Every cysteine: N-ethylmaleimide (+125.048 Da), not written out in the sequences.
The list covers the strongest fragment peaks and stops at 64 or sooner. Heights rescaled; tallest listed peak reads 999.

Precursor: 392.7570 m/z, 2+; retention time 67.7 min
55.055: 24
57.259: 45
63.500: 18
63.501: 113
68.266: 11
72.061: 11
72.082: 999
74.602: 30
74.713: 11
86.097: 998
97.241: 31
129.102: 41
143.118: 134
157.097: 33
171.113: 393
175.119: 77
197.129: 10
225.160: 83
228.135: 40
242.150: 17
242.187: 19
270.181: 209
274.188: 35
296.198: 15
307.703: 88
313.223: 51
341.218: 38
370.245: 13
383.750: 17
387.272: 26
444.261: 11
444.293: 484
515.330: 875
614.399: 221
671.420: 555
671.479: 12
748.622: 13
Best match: LGVAGLVR (confidence 99%)
Modifications: none | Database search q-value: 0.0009 | Precursor neutral mass: 783.499 Da
Marked peaks:
55.055: 24 unassigned
57.259: 45 unassigned
63.500: 18 unassigned
63.501: 113 unassigned
68.266: 11 unassigned
72.061: 11 unassigned
72.082: 999 imm V
74.602: 30 unassigned
74.713: 11 unassigned
86.097: 998 imm L/I
97.241: 31 unassigned
129.102: 41 internal GV-CO
143.118: 134 a2
157.097: 33 internal GV
171.113: 393 b2
175.119: 77 y1
197.129: 10 unassigned
225.160: 83 unassigned
228.135: 40 internal GVA
242.150: 17 internal AGL
242.187: 19 a3
270.181: 209 b3
274.188: 35 y2
296.198: 15 unassigned
307.703: 88 y6²⁺
313.223: 51 a4
341.218: 38 b4
370.245: 13 y3-NH3
383.750: 17 prec-H2O²⁺
387.272: 26 y3
444.261: 11 unassigned
444.293: 484 y4
515.330: 875 y5
614.399: 221 y6
671.420: 555 y7
671.479: 12 unassigned
748.622: 13 unassigned

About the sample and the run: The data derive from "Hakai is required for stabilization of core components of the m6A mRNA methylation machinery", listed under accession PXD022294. Derived from Drosophila melanogaster. Conditions of this sample: strain: S2R+; material: cells; silac mix: Hakai knockdown (heavy) vs lacZ control knockdown (light), forward. Cleavage enzyme: trypsin. Tandem mass spectra were obtained on Q Exactive Plus by means of HCD fragmentation.